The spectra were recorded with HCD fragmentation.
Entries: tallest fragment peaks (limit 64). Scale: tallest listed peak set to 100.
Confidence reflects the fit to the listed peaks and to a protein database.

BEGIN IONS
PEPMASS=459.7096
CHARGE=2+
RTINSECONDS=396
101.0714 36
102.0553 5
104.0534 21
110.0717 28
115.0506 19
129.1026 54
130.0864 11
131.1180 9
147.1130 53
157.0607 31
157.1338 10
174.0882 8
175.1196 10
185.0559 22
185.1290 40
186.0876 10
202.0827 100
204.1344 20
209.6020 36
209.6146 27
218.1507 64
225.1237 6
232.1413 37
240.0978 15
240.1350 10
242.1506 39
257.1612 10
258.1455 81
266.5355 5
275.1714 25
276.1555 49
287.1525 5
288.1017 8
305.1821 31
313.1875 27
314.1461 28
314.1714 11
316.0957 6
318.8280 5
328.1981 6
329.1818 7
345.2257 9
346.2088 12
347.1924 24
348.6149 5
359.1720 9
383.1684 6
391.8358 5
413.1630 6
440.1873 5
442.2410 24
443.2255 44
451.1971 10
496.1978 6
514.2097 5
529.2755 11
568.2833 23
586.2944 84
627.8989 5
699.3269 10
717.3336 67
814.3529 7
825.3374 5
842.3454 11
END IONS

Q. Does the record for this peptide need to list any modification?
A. No modification to report.

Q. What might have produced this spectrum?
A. SNMGSHTGK
Confidence: confident, 99%

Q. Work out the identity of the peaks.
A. 104.0534 (M immonium), 110.0717 (H immonium), 129.1026 (y1-H2O), 130.0864 (y1-NH3), 147.1130 (y1), 174.0882 (a2), 185.0559 (b2-NH3), 202.0827 (b2), 204.1344 (y2), 305.1821 (y3), 316.0957 (b3-NH3), 359.1720 (y7++), 383.1684 (internal-GSHT), 413.1630 (internal-MGSH), 442.2410 (y4), 451.1971 (p-NH3++), 529.2755 (y5), 568.2833 (y6-H2O), 586.2944 (y6), 699.3269 (y7-H2O), 717.3336 (y7), 814.3529 (y8-NH3)

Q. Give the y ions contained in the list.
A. y1, y2, y3, y4, y5, y6 and y7.

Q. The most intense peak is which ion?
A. That peak, m/z 202.0827, is b2: the first 2 residues (SN), charge 1+.